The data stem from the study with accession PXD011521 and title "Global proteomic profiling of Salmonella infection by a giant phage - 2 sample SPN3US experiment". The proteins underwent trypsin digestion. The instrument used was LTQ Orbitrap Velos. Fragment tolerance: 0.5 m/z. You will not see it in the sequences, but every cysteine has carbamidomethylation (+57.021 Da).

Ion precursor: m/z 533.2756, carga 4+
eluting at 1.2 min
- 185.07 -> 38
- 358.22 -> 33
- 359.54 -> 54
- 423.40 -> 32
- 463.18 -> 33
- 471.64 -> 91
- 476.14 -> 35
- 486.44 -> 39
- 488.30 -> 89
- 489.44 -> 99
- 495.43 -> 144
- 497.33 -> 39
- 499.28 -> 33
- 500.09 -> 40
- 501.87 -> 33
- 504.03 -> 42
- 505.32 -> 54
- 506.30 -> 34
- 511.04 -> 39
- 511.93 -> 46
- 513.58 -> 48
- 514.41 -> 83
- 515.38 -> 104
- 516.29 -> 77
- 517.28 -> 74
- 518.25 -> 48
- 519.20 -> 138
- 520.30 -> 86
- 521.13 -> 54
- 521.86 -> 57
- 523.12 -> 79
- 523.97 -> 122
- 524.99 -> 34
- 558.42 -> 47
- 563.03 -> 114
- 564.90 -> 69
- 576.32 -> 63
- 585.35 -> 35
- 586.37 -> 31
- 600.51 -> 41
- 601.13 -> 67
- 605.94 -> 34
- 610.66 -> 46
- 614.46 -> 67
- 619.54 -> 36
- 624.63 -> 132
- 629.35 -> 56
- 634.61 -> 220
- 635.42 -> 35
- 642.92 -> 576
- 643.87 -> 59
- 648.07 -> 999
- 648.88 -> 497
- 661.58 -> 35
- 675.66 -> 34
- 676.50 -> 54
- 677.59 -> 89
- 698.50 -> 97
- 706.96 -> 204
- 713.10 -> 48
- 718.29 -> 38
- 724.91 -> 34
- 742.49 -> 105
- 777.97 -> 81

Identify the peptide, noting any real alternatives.
SVEFIAAQGVEHLYEVGPGK
How sure: almost certain, 99%
Not ruled out: n/a

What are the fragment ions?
[(358.22, "y4"), (642.92, "y12++"), (706.96, "y13++"), (471.64, "y13+++"), (742.49, "y14++"), (495.43, "y14+++"), (777.97, "y15++"), (519.20, "y15+++"), (463.18, "b4"), (576.32, "b5"), (718.29, "b7"), (629.35, "b6-H2O")]

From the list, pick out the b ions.
b4, b5 and b7.

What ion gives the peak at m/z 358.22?
The peak at m/z 358.22 is y4: the last 4 residues (GPGK), charge 1+.